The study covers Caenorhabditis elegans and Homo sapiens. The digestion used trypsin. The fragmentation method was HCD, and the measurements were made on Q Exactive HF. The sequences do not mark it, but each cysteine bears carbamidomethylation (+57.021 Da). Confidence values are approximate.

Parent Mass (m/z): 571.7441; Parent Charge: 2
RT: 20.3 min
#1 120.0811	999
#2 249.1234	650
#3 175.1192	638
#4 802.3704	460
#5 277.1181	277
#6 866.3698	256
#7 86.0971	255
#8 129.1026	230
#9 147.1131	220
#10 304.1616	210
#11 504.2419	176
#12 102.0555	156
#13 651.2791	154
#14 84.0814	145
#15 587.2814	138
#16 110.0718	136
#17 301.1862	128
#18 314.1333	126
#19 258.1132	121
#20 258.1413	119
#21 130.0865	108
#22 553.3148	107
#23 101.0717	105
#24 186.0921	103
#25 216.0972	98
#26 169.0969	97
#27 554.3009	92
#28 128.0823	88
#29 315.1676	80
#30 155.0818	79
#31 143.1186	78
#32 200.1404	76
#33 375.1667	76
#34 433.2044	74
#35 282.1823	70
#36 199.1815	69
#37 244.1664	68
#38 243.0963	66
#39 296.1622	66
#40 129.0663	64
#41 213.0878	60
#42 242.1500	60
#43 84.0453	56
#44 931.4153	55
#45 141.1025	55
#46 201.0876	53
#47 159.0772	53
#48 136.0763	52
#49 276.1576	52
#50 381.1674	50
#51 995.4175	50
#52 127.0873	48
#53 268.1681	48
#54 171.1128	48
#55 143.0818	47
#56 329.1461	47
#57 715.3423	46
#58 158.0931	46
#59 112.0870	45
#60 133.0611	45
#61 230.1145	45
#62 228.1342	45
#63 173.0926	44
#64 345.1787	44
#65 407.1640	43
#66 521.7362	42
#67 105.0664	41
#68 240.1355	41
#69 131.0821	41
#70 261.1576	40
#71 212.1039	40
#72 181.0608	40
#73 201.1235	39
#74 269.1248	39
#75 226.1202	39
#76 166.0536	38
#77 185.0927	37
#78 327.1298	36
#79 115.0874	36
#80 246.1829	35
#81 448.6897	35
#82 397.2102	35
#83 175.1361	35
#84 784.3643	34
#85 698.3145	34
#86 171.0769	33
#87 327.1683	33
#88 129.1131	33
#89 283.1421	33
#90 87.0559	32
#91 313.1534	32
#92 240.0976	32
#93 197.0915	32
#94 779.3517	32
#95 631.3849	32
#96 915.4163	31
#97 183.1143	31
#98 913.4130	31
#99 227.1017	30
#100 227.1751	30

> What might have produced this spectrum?
* FESQM[Oxidation]AEER (0.99)

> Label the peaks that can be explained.
84.0453	imm. E-H2O
101.0717	imm. Q
102.0555	imm. E
112.0870	imm. R-NH3
120.0811	imm. F
129.1131	imm. R
158.0931	y1-NH3
175.1192	y1
249.1234	a2
277.1181	b2
304.1616	y2
381.1674	y6-H2O(2+)
433.2044	y3
504.2419	y4
587.2814	y5-CH4SO
651.2791	y5
715.3423	y6-CH4SO
802.3704	y7-CH4SO
866.3698	y7
931.4153	y8-CH4SO
995.4175	y8

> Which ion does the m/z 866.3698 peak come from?
The ion observed at m/z 866.3698 is y7. It represents the last 7 residues (SQMAEER), charge 1+.

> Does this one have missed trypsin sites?
No, none.

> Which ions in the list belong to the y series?
y1, y2, y3, y4, y5, y7 and y8.

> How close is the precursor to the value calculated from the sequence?
The m/z calculates to 571.7428, so the error is +2.3 ppm.